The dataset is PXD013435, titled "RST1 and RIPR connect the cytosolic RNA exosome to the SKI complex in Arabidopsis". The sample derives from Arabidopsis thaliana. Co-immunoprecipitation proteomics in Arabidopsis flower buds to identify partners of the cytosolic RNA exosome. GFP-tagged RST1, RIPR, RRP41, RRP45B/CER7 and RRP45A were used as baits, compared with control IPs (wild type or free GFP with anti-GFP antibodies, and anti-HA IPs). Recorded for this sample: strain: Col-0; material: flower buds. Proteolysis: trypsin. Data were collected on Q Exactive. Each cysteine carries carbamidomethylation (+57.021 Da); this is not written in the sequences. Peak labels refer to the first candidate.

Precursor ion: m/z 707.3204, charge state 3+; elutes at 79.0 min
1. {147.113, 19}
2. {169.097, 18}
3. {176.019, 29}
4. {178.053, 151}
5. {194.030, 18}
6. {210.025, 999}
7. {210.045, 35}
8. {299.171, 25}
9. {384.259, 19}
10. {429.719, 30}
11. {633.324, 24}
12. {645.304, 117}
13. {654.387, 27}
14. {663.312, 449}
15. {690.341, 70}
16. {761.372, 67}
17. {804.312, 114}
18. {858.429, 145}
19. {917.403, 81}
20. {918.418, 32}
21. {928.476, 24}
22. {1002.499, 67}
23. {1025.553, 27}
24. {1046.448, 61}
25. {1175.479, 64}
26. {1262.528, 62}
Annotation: 147.113 y1+, 633.324 y7+, 690.341 y8+, 761.372 y9+, 858.429 y10+, 429.719 y10++, 804.312 b6+, 917.403 b7+, 1046.448 b8+, 1175.479 b9+, 1262.528 b10+
Plausible peptides:
1) [Acetyl]-MDRTEEIEESPAGPSSGSAK - strong
Precursor mass error: +0.9 ppm
Share of listed intensity explained: 27%
Measured neutral mass: 2118.939 Da